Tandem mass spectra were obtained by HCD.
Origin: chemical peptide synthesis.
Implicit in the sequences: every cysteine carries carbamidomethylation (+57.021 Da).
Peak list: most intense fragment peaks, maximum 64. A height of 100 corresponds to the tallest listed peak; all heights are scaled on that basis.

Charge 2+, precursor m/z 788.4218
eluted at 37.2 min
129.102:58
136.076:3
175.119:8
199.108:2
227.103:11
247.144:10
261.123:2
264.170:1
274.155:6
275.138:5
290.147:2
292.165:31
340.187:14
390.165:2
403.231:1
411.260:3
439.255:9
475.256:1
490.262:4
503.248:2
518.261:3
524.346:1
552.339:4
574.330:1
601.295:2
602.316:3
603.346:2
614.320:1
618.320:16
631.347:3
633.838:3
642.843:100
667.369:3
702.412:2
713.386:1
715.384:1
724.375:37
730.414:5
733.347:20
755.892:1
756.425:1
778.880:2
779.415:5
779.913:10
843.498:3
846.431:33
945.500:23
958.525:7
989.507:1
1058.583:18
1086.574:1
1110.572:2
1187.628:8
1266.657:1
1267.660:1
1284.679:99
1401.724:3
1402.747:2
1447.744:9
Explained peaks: 175.119 = y1, 290.147 = y2, 403.231 = y3, 490.262 = y4, 618.320 = y5, 733.347 = y6, 846.431 = y7, 945.500 = y8, 1058.583 = y9, 1187.628 = y10, 1284.679 = y11, 642.843 = y11++, 1447.744 = y12, 724.375 = y12++, 292.165 = b2, 518.261 = b4, 631.347 = b5, 730.414 = b6, 843.498 = b7, 958.525 = b8, 1086.574 = b9, 1401.724 = b12, 601.295 = y5-NH3, 1267.660 = y11-NH3, 633.838 = y11-H2O++, 274.155 = b2-H2O, 275.138 = b2-NH3, 614.320 = b5-NH3, 713.386 = b6-NH3, 264.170 = a2, 603.346 = a5, 779.415 = prec-H2O++, 779.913 = prec-NH3++, 199.108 = PE-CO internal, 227.103 = PE internal, 261.123 = YP internal, 340.187 = PEL internal, 390.165 = YPE internal, 439.255 = PELV internal, 503.248 = YPEL internal, 552.339 = PELVL internal, 667.369 = PELVLD internal, 136.076 = Imm-Y
Best match: KYPELVLDQSLDR - almost certain, 99%
Modified residues: none | Mass error: -0.9 ppm | Bonds covered: 12 of 12 | Order not fixed by the main ion series: none